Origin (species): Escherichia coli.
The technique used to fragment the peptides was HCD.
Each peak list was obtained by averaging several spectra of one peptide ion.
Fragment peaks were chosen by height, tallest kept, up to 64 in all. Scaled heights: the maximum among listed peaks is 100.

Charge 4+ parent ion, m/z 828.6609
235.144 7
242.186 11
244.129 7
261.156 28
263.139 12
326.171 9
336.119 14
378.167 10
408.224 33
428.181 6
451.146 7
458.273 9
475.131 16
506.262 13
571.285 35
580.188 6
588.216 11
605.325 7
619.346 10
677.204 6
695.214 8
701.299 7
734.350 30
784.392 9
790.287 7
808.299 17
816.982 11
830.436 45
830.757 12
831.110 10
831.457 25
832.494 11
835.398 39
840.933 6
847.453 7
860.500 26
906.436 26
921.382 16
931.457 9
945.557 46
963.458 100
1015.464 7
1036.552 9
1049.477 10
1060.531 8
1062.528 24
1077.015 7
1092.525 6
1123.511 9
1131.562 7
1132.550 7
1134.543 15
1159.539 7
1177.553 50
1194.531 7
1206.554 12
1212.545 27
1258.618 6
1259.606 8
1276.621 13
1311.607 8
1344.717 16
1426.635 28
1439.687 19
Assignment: NLGVVAGRNYDDEDILKYVDVGATYYFNK [0.99]
Cleavages seen: 14 of 28
Explained peaks:
| m/z | ion |
|---|---|
| 261.156 | y2 +NK |
| 408.224 | y3 +F |
| 571.285 | y4 +Y |
| 734.350 | y5 +Y |
| 835.398 | y6 +T |
| 906.436 | y7 +A |
| 963.458 | y8 +G |
| 1062.528 | y9 +V |
| 1177.553 | y10 +D |
| 1276.621 | y11 +V |
| 1439.687 | y12 +Y |
| 784.392 | y13++ +K |
| 840.933 | y14++ +L |
| 1134.543 | y19++ |
| 244.129 | y2-NH3 |
| 1159.539 | y10-H2O |
| 1258.618 | y11-H2O |
| 235.144 | internal YV-CO |
| 242.186 | internal LK |
| 263.139 | internal YV |
| 378.167 | internal YVD |
| 428.181 | internal TYY |
| 475.131 | internal DDED |
| 506.262 | internal KYVD |
| 1259.606 | y11-H2O isotope |